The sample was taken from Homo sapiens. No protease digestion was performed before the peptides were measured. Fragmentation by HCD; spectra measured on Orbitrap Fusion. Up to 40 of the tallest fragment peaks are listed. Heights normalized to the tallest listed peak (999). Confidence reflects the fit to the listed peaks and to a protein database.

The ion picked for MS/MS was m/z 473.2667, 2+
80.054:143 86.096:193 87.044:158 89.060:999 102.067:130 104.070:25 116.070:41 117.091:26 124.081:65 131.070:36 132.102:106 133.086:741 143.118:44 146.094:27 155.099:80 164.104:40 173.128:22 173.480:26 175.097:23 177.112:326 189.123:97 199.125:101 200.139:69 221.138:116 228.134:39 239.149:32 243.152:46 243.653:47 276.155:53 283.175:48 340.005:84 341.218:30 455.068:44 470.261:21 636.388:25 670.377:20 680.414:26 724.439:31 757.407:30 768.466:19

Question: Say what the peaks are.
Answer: 86.096: immonium L/I, 132.102: y1, 189.123: y2, 200.139: a2, 228.134: b2, 276.155: y3, 341.218: b3, 470.261: b4, 670.377: b6, 757.407: b7

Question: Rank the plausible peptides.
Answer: NLLESLSGL
Match confidence: 0.99